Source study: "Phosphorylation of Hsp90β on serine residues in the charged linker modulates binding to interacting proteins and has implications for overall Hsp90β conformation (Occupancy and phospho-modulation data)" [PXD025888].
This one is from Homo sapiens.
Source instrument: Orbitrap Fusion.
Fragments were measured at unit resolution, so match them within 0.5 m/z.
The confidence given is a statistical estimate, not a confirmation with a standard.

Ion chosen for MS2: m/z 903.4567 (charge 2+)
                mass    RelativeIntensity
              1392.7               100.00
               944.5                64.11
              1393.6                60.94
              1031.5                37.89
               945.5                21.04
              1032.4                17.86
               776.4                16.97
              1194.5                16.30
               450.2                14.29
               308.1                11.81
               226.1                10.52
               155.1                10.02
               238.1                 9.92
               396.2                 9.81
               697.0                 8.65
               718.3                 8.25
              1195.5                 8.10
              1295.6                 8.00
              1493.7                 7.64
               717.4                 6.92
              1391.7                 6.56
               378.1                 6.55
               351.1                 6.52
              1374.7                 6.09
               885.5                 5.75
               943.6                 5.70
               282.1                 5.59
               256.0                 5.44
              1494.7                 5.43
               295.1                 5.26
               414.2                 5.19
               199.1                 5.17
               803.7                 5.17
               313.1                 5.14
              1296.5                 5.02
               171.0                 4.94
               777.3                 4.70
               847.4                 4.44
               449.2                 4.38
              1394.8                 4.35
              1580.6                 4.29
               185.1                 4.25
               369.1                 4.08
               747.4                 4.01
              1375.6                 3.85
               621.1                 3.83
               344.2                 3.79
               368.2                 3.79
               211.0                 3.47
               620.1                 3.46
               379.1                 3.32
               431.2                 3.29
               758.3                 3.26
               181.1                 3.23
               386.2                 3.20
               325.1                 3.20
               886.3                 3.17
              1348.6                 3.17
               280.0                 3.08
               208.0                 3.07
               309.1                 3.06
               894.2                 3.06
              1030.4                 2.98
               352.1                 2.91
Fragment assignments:
ion	m/z
y1	185.1
y2	282.1
y4	450.2
y7	776.4
y8	847.4
y9	944.5
y10	1031.5
y11	1194.5
y12	1295.6
y13	1392.7
y13++	697.0
y14	1493.7
y15	1580.6
b2	155.1
b3	226.1
b4	313.1
b5	414.2
b11	1030.4
y13-H2O	1374.7
b3-H2O	208.0
b4-H2O	295.1
b5-H2O	396.2
a5	386.2
y7 iso1	777.3
y9 iso1	945.5
y10 iso1	1032.4
y11 iso1	1195.5
y12 iso1	1296.5
y13 iso1	1393.6
y14 iso1	1494.7
Interpretation: GPASTPTYSPAPTQPAPR(+10) (confident)
Mods: a heavy SILAC label on R18
Elemental formula: C73[13C]6H122N18[15N]4O26
Monoisotopic mass: 1804.8983 Da
Precursor error: +0.3 ppm
Matched intensity: 75%
From protein: Coiled-coil and C2 domain-containing protein 1A (CC2D1A, Q6P1N0)
Residues: 200-217
Neutral mass: 1804.899 Da